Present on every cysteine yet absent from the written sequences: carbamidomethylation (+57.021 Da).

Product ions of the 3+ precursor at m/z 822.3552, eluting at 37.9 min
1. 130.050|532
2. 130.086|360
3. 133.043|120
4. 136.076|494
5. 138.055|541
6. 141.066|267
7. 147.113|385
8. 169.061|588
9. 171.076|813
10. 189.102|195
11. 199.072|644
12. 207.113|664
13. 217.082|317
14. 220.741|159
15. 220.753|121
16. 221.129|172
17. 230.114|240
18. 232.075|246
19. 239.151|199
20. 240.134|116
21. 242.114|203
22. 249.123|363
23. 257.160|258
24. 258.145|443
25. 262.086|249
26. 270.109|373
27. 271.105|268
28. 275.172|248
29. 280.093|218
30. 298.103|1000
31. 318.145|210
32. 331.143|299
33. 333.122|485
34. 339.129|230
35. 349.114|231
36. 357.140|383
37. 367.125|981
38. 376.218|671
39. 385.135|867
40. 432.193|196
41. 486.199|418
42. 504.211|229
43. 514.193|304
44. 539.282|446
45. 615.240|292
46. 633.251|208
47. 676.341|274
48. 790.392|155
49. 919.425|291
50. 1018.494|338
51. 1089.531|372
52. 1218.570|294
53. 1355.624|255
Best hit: (-17.03)-QGESFTCAVM(+15.99)HEAVENHYTQK
Match confidence: very strong, 99%
Molecular formula: C104H153N29O37S2 | Calculated monoisotopic mass: 2464.0424 Da | Error: +0.6 ppm | Source protein: Immunoglobulin heavy constant mu (IGHM, H9GZQ9) | Location: 428-448 | Taxon: Equus caballus | Neutral mass: 2464.044 Da | Stretches of unproven order: Q1-G2, F5-T6, C7-M10, E15-N16
Peak assignments: y1 at 147.113 | y2 at 275.172 | y3 at 376.218 | y4 at 539.282 | y5 at 676.341 | y7 at 919.425 | y8 at 1018.494 | y9 at 1089.531 | y10 at 1218.570 | y11 at 1355.624 | b2 at 169.061 | b3 at 298.103 | b4 at 385.135 | b6 at 633.251 | y1-NH3 at 130.086 | y2-H2O at 257.160 | y2-NH3 at 258.145 | b3-H2O at 280.093 | b4-H2O at 367.125 | b5-H2O at 514.193 | b6-H2O at 615.240 | a2 at 141.066 | a3 at 270.109 | a4 at 357.140 | ES-H2O internal at 199.072 | ES internal at 217.082 | FT-CO internal at 221.129 | TQ internal at 230.114 | CA internal at 232.075 | FT internal at 249.123 | TC internal at 262.086 | CAV internal at 331.143 | TCA internal at 333.122 | TCAV internal at 432.193 | immonium C(cam) at 133.043 | immonium Y at 136.076

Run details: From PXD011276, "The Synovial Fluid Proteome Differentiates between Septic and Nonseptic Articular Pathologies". Biological source: Equus caballus. The protease used was trypsin. The mass spectrometer was Q Exactive.